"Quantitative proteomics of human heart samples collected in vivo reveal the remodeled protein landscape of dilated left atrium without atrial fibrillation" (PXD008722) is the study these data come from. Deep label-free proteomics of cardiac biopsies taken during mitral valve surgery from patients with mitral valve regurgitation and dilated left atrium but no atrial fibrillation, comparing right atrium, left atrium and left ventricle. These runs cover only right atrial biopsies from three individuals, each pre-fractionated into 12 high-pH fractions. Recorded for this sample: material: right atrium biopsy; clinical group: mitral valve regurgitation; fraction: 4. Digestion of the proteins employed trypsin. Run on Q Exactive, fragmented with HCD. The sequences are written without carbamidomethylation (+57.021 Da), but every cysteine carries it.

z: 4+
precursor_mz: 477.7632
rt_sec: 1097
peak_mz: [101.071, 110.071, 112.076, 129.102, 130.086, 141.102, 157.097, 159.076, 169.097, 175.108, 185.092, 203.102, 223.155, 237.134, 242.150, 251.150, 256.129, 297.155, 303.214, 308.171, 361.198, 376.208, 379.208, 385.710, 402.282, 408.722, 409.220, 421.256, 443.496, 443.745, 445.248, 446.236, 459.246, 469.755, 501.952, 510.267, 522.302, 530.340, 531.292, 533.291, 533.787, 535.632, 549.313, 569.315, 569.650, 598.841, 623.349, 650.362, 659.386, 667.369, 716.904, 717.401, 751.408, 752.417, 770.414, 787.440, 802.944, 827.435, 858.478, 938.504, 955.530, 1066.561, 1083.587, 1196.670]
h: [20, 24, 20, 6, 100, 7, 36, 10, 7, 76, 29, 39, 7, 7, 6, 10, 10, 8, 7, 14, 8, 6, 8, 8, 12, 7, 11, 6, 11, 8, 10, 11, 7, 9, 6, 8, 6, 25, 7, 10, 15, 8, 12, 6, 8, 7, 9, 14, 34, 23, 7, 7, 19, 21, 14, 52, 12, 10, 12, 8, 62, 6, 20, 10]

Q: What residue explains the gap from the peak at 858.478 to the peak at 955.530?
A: Here the gap is 97.052, a match for proline (P) with its residue mass of 97.053.

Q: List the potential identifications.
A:
1) TTTTAVHIQPAQEQVRK (99%)

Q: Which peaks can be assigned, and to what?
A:
y2 303.214
y3 402.282
y4 530.340
y5 659.386
y6 787.440
y7 858.478
y8 955.530
y9 1083.587
y10 1196.670
y10 2+ 598.841
y11 2+ 667.369
y11 3+ 445.248
y12 2+ 716.904
y13 2+ 752.417
y13 3+ 501.952
y14 2+ 802.944
y14 3+ 535.632
y15 3+ 569.315
b2 203.102
y1-H2O 129.102
y1-NH3 130.086
y6-NH3 770.414
y6-NH3 2+ 385.710
y8-NH3 938.504
y8-NH3 2+ 469.755
y9-NH3 1066.561
y9-H2O 2+ 533.291
y9-NH3 2+ 533.787
b2-H2O 185.092
a2 175.108
internal PA-CO 141.102
internal PA 169.097
internal HI-CO 223.155
internal VH 237.134
internal IQ 242.150
internal HI 251.150
internal QPA 297.155
internal AVH 308.171
internal HIQ 379.208
internal TAVH 409.220
internal AVHI 421.256
Q immonium 101.071
H immonium 110.071
y15 3+ isotope 569.650
y12 2+ isotope 717.401

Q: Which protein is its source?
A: Titin (TTN, Q8WZ42), residues 453 to 469.

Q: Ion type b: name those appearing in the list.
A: b2.

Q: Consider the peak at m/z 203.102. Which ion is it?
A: The ion at m/z 203.102 is b2, corresponding to the first 2 residues (TT), charge 1+.